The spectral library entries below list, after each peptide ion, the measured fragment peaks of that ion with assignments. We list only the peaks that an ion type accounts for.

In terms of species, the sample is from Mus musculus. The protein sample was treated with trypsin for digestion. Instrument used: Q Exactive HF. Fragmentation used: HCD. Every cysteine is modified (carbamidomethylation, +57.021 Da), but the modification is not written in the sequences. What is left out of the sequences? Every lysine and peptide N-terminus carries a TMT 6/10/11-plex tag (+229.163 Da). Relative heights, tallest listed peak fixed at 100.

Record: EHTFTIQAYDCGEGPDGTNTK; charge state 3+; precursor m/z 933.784
120.08,11 "Imm-F"
133.04,11 "Imm-C(cam)"
136.08,27 "Imm-Y"
155.08,10 "internal-GP"
230.17,100 "tag ion"
270.11,12 "internal-GPD"
331.22,22 "a1"
359.21,54 "b1"
376.28,56 "y1"
414.22,32 "b5-H2O(2+)"
423.22,12 "b5(2+)"
477.32,27 "y2"
496.27,33 "b2"
574.34,11 "y3-NH3"
579.31,12 "b8(2+)"
591.37,57 "y3"
597.32,23 "b3"
692.41,13 "y4"
744.39,26 "b4"
749.44,40 "y5"
827.42,29 "b5-H2O"
845.44,35 "b5"
864.46,11 "y6"
940.51,11 "b6-H2O"
958.52,12 "b6"
961.52,16 "y7"
1018.54,15 "y8"
1086.58,14 "b7"
Chance of being right: 0.99

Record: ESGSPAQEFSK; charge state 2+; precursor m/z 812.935
120.08,5 "Imm-F"
230.17,100 "tag ion"
331.22,9 "a1"
359.21,27 "b1"
376.28,23 "y1"
446.25,5 "b2"
463.31,15 "y2"
503.27,9 "b3"
562.30,18 "a4"
590.30,28 "b4"
610.38,17 "y3"
886.45,4 "b7"
1015.49,5 "b8"
1035.57,8 "y7"
Chance of being right: 0.99